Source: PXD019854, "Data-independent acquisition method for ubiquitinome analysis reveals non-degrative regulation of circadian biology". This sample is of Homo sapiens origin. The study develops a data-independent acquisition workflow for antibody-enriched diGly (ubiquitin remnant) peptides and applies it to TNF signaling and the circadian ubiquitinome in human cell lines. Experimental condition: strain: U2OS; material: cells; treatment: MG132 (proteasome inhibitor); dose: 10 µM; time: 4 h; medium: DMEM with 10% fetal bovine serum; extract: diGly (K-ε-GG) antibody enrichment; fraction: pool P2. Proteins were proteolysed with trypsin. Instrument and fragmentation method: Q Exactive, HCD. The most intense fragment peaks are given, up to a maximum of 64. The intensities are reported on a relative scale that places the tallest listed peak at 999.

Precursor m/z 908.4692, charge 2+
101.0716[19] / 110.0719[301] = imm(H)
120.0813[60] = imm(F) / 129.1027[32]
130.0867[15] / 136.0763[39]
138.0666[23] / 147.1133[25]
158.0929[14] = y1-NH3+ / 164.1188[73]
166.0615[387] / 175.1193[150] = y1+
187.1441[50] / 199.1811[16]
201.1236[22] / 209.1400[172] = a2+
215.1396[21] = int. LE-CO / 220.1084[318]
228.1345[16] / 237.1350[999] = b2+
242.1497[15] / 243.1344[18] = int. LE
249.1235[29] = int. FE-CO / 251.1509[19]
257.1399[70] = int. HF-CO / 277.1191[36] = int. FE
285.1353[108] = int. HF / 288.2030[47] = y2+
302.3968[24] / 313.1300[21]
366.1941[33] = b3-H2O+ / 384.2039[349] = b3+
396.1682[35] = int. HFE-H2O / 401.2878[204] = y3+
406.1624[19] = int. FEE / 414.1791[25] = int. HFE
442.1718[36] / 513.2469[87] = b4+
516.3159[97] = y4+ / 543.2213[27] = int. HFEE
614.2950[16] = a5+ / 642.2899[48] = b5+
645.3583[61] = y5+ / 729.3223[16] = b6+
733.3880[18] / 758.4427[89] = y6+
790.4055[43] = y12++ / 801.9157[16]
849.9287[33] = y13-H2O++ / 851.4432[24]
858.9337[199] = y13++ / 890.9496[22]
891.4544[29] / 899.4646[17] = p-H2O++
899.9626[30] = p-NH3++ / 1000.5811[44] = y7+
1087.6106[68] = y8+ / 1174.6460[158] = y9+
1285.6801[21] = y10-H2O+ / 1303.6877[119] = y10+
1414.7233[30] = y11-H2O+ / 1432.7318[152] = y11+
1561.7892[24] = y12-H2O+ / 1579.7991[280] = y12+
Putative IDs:
1) VHFEESSK[GG]LEDLLR: high, 99%
Elemental formula: C79H126N22O27 | Precursor mass error: +4.2 ppm | Bonds covered: 13 of 13 | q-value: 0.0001 | Species: Homo sapiens